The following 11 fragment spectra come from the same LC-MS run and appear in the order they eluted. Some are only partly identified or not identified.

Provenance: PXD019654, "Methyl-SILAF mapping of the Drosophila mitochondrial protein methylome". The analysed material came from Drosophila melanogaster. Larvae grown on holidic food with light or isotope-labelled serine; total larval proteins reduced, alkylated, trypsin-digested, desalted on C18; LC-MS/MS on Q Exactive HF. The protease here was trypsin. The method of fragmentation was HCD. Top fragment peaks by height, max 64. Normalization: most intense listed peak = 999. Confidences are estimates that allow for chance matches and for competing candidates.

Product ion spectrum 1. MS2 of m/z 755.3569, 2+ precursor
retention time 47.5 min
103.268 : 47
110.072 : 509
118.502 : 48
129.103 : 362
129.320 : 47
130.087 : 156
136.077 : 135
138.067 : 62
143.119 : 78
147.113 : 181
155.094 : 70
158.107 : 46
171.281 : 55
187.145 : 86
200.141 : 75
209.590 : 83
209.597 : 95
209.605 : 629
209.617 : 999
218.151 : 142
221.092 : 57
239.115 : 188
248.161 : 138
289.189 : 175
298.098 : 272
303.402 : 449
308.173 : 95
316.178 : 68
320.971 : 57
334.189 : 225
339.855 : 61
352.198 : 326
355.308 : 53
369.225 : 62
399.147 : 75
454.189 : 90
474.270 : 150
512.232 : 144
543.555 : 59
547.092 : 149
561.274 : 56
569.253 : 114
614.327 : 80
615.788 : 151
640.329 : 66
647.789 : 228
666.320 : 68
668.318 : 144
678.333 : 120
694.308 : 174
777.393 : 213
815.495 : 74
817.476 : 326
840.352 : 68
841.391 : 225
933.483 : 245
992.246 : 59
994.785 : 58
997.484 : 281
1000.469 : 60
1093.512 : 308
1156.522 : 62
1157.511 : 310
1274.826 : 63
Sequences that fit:
1. ITHC(cam)GVYGM(ox)GQAAK as its M+1 isotope, high
Measured neutral mass: 1508.699 Da (M+1 peak)
Fragment matches:
110.072	imm(H)
129.103	y1-H2O
352.198	b3
1157.511	y11
1093.512	y11-CH4SO
997.484	y10
933.483	y10-CH4SO
647.789	y12 2+
841.391	y8
334.189	b3-H2O
777.393	y8-CH4SO
147.113	y1
289.189	y3
130.087	y1-NH3
615.788	y12-CH4SO 2+
474.270	y5
512.232	b4
668.318	b6
218.151	y2
136.077	imm(Y)
678.333	y7
569.253	b5
454.189	HC(cam)GV internal
187.145	a2
614.327	y7-CH4SO
200.141	y2-H2O
399.147	THC(cam) internal
640.329	a6
1156.522	b11-CH4SO

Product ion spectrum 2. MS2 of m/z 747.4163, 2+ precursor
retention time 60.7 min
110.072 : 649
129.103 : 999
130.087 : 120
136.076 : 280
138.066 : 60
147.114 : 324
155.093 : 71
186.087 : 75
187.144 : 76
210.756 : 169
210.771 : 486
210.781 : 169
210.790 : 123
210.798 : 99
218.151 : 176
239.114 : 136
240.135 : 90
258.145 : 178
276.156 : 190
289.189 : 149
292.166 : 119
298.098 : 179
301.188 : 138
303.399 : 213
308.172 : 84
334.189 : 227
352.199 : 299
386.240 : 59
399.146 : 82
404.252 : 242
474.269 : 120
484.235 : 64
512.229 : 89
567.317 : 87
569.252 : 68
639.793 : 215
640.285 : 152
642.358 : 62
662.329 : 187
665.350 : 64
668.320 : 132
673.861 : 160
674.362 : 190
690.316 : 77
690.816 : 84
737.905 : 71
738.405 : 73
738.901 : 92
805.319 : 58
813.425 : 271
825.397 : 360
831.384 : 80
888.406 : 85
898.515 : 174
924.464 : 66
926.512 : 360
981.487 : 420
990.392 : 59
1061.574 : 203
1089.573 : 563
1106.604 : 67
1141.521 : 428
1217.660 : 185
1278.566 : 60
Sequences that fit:
1. RLETAAGNLYKEK as its M+1 isotope, high
Measured neutral mass: 1492.818 Da (M+1 peak)
Fragment matches:
129.103	y1-H2O
1089.573	b10
926.512	b9
147.114	y1
136.076	imm(Y)
813.425	b8
404.252	y3
1061.574	a10
674.362	b12 2+ iso1
276.156	y2
1217.660	b11
258.145	y2-H2O
898.515	a9
673.861	b12 2+
130.087	y1-NH3
738.901	precursor-NH3 2+ iso1
567.317	y4
738.405	precursor-NH3 2+
737.905	precursor-H2O 2+
665.350	b12-NH3 2+
642.358	b6
386.240	y3-H2O

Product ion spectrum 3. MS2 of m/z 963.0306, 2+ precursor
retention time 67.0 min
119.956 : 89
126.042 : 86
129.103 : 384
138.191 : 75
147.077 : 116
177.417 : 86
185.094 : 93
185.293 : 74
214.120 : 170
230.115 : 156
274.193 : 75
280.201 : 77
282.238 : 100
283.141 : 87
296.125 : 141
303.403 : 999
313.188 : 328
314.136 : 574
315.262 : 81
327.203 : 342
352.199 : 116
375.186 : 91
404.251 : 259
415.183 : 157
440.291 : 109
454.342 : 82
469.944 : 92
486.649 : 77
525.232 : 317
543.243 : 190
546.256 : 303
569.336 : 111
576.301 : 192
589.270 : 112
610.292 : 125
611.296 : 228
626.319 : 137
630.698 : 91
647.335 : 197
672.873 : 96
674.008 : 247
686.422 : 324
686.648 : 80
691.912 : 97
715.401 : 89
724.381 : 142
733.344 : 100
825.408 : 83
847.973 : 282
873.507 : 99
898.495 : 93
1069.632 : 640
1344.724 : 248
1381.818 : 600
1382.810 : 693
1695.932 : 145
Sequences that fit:
1. GATPTDPSKPVLLAGDKEK as its M+1 isotope, fairly high
Measured neutral mass: 1924.047 Da (M+1 peak)
Fragment matches:
1382.810	y13 iso1
1069.632	y10
1381.818	y13
314.136	PTD internal
129.103	y1-H2O
313.188	PSK internal
525.232	b6-H2O
847.973	y16 2+
404.251	y3
647.335	y6
576.301	y5
543.243	b6
415.183	TPTD internal
230.115	b3
296.125	PTD-H2O internal
626.319	PTDPSK internal
873.507	y8
898.495	y17 2+

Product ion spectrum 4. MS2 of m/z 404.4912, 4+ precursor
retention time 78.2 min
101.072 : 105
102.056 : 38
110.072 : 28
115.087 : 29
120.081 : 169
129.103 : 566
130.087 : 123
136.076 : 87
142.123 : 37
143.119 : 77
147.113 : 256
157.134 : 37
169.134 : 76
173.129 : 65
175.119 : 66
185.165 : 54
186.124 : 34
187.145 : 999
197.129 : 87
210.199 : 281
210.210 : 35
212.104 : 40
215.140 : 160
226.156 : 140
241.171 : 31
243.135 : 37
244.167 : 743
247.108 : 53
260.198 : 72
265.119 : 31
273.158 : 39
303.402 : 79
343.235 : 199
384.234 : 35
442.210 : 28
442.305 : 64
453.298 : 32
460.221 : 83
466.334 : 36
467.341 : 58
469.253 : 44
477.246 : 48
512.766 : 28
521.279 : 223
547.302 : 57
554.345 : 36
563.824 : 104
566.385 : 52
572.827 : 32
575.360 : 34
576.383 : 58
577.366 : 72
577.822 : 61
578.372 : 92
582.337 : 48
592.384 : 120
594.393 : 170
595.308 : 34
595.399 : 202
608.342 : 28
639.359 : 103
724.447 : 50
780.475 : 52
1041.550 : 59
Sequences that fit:
1. EYKGITRPNIVVPK as its M+1 isotope, fairly high
Organism: Drosophila melanogaster
Measured neutral mass: 1613.936 Da (M+1 peak)
Fragment matches:
244.167	y2
129.103	y1-H2O
147.113	y1
521.279	b9-H2O 2+
343.235	y3
226.156	y2-H2O
130.087	y1-NH3
136.076	imm(Y)
460.221	b4-H2O
442.305	y4
577.822	b10-H2O 2+
1041.550	b9-H2O
469.253	TRPN internal
102.056	a1
265.119	a2

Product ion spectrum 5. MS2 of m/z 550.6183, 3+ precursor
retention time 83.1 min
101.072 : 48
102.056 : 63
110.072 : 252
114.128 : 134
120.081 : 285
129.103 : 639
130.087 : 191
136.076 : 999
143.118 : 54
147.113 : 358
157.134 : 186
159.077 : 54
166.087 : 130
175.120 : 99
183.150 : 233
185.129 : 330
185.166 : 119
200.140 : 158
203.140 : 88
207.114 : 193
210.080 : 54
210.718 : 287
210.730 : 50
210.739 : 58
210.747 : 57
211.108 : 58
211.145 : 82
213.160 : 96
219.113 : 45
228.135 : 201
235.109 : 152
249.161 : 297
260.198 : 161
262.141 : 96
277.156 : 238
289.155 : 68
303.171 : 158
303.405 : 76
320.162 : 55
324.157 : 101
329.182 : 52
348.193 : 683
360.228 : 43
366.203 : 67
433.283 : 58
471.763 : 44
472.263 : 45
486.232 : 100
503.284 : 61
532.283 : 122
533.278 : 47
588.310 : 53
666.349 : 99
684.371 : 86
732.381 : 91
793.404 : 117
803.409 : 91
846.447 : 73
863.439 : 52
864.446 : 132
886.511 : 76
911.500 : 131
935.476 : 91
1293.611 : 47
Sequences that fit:
1. KVQFDVEHYNELK as its M+1 isotope, high
Organism: Drosophila melanogaster
Measured neutral mass: 1648.833 Da (M+1 peak)
Fragment matches:
136.076	imm(Y)
129.103	y1-H2O
147.113	y1
120.081	imm(F)
110.072	imm(H)
130.087	y1-NH3
260.198	y2
666.349	y5
803.409	y6
211.145	b2-NH3
846.447	b7
102.056	imm(E)
503.284	y4
101.072	imm(Q)
1293.611	y10

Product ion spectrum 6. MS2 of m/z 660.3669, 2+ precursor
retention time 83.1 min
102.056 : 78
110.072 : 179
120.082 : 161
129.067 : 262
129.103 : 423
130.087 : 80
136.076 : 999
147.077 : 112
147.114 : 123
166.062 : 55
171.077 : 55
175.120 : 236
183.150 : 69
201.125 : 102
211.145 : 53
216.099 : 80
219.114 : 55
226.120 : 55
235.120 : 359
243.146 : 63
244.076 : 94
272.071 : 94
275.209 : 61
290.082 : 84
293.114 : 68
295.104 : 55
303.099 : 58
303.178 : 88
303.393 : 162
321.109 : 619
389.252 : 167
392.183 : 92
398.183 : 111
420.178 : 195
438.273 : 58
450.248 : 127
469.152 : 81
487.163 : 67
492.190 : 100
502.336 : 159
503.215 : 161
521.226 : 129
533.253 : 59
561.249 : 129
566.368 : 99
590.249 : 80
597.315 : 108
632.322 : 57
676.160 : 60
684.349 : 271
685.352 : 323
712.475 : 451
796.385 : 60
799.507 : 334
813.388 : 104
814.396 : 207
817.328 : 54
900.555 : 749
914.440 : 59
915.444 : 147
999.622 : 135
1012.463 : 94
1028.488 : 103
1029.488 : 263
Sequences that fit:
1. (fo)-EYVTSPIINKK, fairly high
Error: +4.5 ppm
Organism: Drosophila melanogaster
Measured neutral mass: 1318.719 Da
Fragment matches:
136.076	imm(Y)
900.555	y8
321.109	b2
712.475	y6
129.103	y1-H2O
799.507	y7
420.178	b3
389.252	y3
503.215	b4-H2O
502.336	y4
999.622	y9
521.226	b4
147.114	y1
201.125	VT internal
566.368	PIINK internal
392.183	a3
590.249	b5-H2O
130.087	y1-NH3
102.056	imm(E)
183.150	PI-CO internal
293.114	a2
243.146	NK internal
275.209	y2
438.273	PIIN internal
303.099	b2-H2O
211.145	PI internal

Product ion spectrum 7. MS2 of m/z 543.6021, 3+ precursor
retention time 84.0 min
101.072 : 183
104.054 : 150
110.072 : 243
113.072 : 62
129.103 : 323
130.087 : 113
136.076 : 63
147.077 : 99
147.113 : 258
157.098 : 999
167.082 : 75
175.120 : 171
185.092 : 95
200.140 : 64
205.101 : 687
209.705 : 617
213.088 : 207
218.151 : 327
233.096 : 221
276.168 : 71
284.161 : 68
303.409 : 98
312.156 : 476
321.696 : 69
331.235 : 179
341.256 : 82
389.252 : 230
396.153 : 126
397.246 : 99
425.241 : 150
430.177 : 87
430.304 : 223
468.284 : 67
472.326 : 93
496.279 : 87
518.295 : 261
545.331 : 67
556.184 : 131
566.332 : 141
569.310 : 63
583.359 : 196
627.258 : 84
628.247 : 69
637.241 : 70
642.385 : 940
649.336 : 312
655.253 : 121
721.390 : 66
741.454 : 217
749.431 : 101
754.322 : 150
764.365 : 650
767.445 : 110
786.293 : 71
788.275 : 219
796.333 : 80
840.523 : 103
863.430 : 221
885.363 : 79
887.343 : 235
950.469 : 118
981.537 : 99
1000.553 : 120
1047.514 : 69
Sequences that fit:
1. TMEEHC(cam)VVPDVIAK as its M+1 isotope, high
Organism: Drosophila melanogaster
Measured neutral mass: 1627.784 Da (M+1 peak)
Fragment matches:
642.385	y6
205.101	a2
312.156	VPD internal
218.151	y2
129.103	y1-H2O
147.113	y1
110.072	imm(H)
887.343	b7
430.304	y4
233.096	b2
788.275	b6
741.454	y7
331.235	y3
104.054	imm(M)
425.241	PDVI internal
556.184	EEHC(cam) internal
396.153	EEH internal
1000.553	y9
130.087	y1-NH3
840.523	y8
496.279	PDVIA internal
321.696	y6 2+
628.247	b5
545.331	y5
200.140	y2-H2O
569.310	y10 2+

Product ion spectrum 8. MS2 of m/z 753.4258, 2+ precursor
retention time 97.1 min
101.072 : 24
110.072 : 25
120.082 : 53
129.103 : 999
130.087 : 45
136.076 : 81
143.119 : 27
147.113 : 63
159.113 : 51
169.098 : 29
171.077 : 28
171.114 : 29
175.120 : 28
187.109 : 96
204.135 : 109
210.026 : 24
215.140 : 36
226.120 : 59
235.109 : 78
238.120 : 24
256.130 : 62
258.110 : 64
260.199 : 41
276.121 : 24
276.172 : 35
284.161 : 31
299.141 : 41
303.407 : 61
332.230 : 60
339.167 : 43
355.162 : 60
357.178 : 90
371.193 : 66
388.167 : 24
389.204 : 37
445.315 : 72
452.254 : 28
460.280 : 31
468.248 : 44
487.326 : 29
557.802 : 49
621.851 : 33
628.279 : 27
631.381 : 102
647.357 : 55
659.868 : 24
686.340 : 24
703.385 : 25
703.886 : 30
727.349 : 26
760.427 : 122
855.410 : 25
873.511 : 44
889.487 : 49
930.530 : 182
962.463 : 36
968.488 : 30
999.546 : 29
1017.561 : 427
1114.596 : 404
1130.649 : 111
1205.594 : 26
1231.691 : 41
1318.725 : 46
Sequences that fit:
1. VSSTLSGLEGELKGK as its M+1 isotope, fairly high
Organism: Drosophila melanogaster
Measured neutral mass: 1504.837 Da (M+1 peak)
Fragment matches:
129.103	y1-H2O
1017.561	y10
930.530	y9
760.427	y7
1130.649	y11
204.135	y2
631.381	y6
187.109	b2
357.178	b4-H2O
445.315	y4
258.110	SST-H2O internal
147.113	y1
256.130	b3-H2O
332.230	y3
159.113	a2
1318.725	y13
130.087	y1-NH3
873.511	y8
1231.691	y12
389.204	SSTL internal
703.886	y14 2+ iso1
999.546	y10-H2O
169.098	b2-H2O
703.385	y14 2+
659.868	y13 2+
276.121	SST internal

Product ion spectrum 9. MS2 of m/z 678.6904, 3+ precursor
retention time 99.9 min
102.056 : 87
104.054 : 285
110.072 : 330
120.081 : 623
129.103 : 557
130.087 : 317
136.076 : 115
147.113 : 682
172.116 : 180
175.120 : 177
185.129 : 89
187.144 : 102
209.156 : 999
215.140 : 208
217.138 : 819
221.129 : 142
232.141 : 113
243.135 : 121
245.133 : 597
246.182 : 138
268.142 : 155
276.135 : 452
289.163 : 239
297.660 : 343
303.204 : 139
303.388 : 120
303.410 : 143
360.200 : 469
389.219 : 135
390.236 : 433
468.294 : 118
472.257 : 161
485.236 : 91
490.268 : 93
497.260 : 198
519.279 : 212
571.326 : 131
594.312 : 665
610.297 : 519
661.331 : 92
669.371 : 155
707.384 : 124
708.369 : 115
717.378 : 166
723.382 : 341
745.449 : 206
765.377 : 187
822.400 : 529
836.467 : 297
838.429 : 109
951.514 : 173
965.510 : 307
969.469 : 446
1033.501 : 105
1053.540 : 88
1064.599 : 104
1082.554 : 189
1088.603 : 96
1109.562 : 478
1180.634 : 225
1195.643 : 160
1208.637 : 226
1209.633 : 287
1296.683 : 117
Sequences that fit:
1. MLINQHTLLFGGNPHAGGR as its M+1 isotope, high
Organism: Drosophila melanogaster
Measured neutral mass: 2033.049 Da (M+1 peak)
Fragment matches:
217.138	a2
594.312	y6
120.081	imm(F)
245.133	b2
822.400	y9
360.200	y4
969.469	y10
297.660	y6 2+
110.072	imm(H)
104.054	imm(M)
289.163	y3
215.140	TL internal
497.260	y5
1082.554	y11
765.377	y8
175.120	y1
951.514	b8
717.378	y14 2+
472.257	b4
1195.643	y12
1296.683	y13
708.369	y14-H2O 2+
232.141	y2
838.429	b7
1064.599	b9
187.144	TL-CO internal
485.236	y10 2+

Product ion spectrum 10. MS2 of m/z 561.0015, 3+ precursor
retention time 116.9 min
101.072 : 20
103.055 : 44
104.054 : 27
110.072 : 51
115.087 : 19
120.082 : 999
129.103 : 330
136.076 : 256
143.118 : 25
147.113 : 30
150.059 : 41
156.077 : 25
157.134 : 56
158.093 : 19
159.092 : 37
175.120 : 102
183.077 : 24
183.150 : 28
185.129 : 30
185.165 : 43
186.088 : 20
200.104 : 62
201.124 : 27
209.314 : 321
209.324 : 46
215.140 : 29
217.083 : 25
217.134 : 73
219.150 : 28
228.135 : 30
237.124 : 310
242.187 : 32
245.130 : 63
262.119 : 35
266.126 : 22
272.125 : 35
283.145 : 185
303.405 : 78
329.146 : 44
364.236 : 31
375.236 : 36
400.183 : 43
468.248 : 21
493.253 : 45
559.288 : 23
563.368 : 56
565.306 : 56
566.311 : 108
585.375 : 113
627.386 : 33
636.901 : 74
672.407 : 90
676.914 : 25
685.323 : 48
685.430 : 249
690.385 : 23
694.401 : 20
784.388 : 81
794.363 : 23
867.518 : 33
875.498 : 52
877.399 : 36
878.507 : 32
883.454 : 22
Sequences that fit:
1. FYPFLKPRPLVFR as its M+1 isotope, medium
Measured neutral mass: 1679.983 Da (M+1 peak)
Fragment matches:
120.082	imm(F)
136.076	imm(Y)
685.430	y11 2+
283.145	a2
175.120	y1
636.901	y10 2+
217.134	PF-CO internal
245.130	PF internal
563.368	y9 2+
565.306	b9-NH3 2+
875.498	b7-H2O
867.518	y7-NH3
242.187	LK internal
676.914	y11-NH3 2+
158.093	y1-NH3

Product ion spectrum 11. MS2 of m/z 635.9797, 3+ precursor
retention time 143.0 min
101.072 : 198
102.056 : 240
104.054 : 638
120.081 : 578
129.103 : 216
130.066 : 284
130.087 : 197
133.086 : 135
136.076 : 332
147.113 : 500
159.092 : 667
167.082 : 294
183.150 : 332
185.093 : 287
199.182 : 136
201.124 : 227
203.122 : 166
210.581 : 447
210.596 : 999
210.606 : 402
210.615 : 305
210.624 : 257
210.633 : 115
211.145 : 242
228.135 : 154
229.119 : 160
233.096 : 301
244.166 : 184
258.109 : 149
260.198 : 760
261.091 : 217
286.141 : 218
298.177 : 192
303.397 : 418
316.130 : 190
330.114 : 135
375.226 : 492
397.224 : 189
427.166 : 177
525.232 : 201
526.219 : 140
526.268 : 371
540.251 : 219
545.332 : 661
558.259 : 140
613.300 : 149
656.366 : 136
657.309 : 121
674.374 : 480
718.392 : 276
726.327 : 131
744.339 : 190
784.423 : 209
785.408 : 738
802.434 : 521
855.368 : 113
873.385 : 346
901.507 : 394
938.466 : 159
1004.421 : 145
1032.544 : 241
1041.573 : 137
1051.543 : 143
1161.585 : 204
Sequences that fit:
1. EMSPLWEMVQEGIDLK as its M+1 isotope, high
Organism: Drosophila melanogaster
Measured neutral mass: 1904.917 Da (M+1 peak)
Fragment matches:
260.198	y2
785.408	y7-NH3
159.092	imm(W)
545.332	y5
104.054	imm(M)
802.434	y7
147.113	y1
375.226	y3
674.374	y6
901.507	y8
526.268	PLWE internal
873.385	b7
183.150	PL-CO internal
233.096	a2
167.082	SP-H2O internal
185.093	SP internal
211.145	PL internal
1032.544	y9
102.056	a1
201.124	ID-CO internal
540.251	b5-H2O
286.141	GID internal
261.091	b2
129.103	y1-H2O
784.423	y7-H2O
1161.585	y10
101.072	imm(Q)
130.087	y1-NH3
298.177	SPL internal
316.130	WE internal
744.339	b6
397.224	PLW internal
427.166	b4-H2O
229.119	ID internal
228.135	VQ internal
258.109	QE internal
1004.421	b8
558.259	b5
656.366	y6-H2O
330.114	b3-H2O
726.327	b6-H2O
657.309	PLWEM internal
855.368	b7-H2O